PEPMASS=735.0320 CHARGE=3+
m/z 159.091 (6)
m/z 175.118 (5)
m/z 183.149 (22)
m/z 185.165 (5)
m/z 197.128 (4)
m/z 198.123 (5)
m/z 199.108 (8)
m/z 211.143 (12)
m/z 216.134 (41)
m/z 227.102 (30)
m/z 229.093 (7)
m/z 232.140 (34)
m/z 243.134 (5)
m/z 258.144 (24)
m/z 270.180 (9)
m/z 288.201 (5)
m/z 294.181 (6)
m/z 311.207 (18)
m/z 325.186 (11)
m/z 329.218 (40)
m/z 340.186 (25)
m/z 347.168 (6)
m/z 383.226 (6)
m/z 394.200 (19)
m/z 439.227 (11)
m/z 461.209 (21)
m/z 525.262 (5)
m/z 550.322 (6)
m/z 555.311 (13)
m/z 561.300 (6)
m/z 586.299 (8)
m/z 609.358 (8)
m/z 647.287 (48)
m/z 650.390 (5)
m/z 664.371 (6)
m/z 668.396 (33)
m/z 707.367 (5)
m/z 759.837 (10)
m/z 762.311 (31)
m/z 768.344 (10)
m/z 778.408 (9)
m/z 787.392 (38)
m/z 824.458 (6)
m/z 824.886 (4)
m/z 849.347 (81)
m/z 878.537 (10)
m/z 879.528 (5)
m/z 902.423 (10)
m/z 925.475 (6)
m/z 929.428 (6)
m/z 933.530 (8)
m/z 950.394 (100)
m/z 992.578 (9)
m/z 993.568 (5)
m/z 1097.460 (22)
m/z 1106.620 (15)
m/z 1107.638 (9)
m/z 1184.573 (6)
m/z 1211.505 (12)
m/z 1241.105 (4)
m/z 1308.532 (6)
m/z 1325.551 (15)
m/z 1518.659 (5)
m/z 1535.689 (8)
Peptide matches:
1. SKIPELPINNFTSDWNDGR 99%
Elemental formula: C97H147N27O32; Precursor mass error: +1.6 ppm; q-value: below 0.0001; Order not shown by the fragments: S1-K2, P4-E5
Annotated peaks:
950.394 → y8
849.347 → y7
647.287 → y5
216.134 → b2
329.218 → b3
232.140 → y2
668.396 → b6
762.311 → y6
227.102 → PE internal
340.186 → IPE internal
1097.460 → y9
183.149 → IP-CO internal
461.209 → y4
311.207 → b3-H2O
1325.551 → y11
1106.620 → b10
555.311 → b5
211.143 → IP internal
1211.505 → y10
439.227 → PINN internal
325.186 → PIN internal
768.344 → y13++
759.837 → y13-NH3++
878.537 → b8
992.578 → b9
199.108 → b2-NH3
586.299 → PINNF internal
1535.689 → y13
229.093 → NN internal
347.168 → y3
1308.532 → y11-NH3
550.322 → PELPI internal
929.428 → y16-NH3++
159.091 → immonium W
383.226 → b7++
175.118 → y1
650.390 → b6-H2O
198.123 → b2-H2O
1518.659 → y13-NH3
243.134 → EL internal
824.886 → y14++

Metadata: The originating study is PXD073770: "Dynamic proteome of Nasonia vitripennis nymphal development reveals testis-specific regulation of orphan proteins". Origin (species): Nasonia vitripennis. The protein sample was treated with trypsin for digestion. MS used: Q Exactive HF.